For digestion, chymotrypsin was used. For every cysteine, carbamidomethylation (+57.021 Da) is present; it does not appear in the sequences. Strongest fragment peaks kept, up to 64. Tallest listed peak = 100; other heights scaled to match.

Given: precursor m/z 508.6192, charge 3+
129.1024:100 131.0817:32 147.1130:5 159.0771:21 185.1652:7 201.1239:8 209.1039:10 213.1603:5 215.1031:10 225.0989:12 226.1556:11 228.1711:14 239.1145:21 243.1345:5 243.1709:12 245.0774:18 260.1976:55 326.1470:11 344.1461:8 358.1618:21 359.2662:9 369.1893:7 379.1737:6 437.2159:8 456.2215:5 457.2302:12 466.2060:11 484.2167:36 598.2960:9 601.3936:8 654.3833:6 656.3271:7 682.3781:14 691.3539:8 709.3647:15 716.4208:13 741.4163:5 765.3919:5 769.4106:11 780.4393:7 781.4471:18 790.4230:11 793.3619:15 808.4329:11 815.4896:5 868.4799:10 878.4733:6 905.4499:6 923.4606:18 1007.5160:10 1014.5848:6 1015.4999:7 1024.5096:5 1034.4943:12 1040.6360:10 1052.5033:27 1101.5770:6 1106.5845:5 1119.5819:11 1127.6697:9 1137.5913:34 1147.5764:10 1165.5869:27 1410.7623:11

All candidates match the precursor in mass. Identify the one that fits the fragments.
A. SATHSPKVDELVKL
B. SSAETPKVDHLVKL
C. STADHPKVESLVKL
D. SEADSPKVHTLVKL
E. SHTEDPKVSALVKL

SATHSPKVDELVKL, labeled A.

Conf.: 99%
Fragment ions: y_2 at 260.1976 | b_5 at 484.2167 | a_11 at 1137.5913 | a_2 at 131.0817 | b_11 at 1165.5869 | b_10 at 1052.5033 | b_2 at 159.0771 | int(DEL) at 358.1618 | int(TH) at 239.1145 | int(DE) at 245.0774 | b_9 at 923.4606 | b_7 at 709.3647 | int(PKVDEL) at 682.3781 | int(KV) at 228.1711 | y_6 at 716.4208 | int(HS) at 225.0989 | int(VDEL) at 457.2302 | y_2-NH3 at 243.1709 | b_10-H2O at 1034.4943 | int(THS) at 326.1470 | b_8 at 808.4329 | int(PK) at 226.1556 | b_5-H2O at 466.2060 | b_8-H2O at 790.4230 | y_9 at 1040.6360 | b_11-H2O at 1147.5764 | int(VD) at 215.1031 | y_10 at 1127.6697 | y_3 at 359.2662 | b_7-H2O at 691.3539 | int(VDE) at 344.1461 | y_5 at 601.3936 | int(LV-CO) at 185.1652 | a_8 at 780.4393 | b_4-H2O at 379.1737 | b_9-H2O at 905.4499 | a_10 at 1024.5096 | a_5 at 456.2215 | y_7 at 815.4896 | int(EL) at 243.1345 | int(LV) at 213.1603